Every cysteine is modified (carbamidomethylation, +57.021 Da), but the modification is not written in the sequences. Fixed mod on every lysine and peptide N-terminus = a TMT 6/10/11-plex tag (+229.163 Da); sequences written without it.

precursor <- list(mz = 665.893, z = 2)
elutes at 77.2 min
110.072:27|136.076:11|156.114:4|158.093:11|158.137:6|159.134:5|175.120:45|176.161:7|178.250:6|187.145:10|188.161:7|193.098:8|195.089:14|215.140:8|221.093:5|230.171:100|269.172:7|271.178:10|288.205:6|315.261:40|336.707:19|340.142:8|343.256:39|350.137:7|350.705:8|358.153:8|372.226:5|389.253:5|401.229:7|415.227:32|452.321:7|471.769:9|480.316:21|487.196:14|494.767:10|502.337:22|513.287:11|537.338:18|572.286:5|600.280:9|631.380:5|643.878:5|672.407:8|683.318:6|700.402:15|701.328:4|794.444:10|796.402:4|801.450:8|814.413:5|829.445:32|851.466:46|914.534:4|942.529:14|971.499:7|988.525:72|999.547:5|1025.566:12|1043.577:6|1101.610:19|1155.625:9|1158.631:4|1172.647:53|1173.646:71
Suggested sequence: IHGYELTLR, confident, 99%
Molecular formula: C58[13C]4H100N15[15N]O16 | Share of listed intensity explained: 73% | Backbone bonds with an ion: 8 of 8 | From protein: Ferrous iron transport protein B (Dhaf_0292, B8G0U1) | Residues: 54-62 | Measured neutral mass: 1329.771 Da | Order not fixed by the main ion series: none
Identified fragments:
* 110.072 = imm. H
* 136.076 = imm. Y
* 158.093 = y1-NH3
* 175.120 = y1
* 187.145 = internal LT-CO
* 193.098 = internal GY-CO
* 195.089 = internal HG
* 215.140 = internal LT
* 221.093 = internal GY
* 230.171 = whole tag
* 271.178 = y2-NH3
* 288.205 = y2
* 315.261 = a1
* 343.256 = b1
* 350.137 = internal GYE
* 350.705 = b4++
* 358.153 = internal HGY
* 372.226 = y3-NH3
* 389.253 = y3
* 415.227 = b5++
* 452.321 = a2
* 471.769 = b6++
* 480.316 = b2
* 487.196 = internal HGYE
* 494.767 = y8++
* 502.337 = y4
* 513.287 = b7-H2O++
* 537.338 = b3
* 631.380 = y5
* 672.407 = a4
* 700.402 = b4
* 794.444 = y6
* 801.450 = a5
* 829.445 = b5
* 851.466 = y7
* 914.534 = a6
* 942.529 = b6
* 971.499 = y8-NH3
* 988.525 = y8
* 1025.566 = b7-H2O
* 1043.577 = b7

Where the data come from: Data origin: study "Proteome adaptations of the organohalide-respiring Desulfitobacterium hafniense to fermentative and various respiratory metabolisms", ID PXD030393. The sample was taken from Desulfitobacterium hafniense DCB-2. Experimental condition: strain: DCB-2; material: cells; extract: OFF-Gel peptide fraction; fraction: 09. Proteins were digested with trypsin. Fragmentation was carried out by HCD, with Orbitrap Fusion Lumos as the instrument.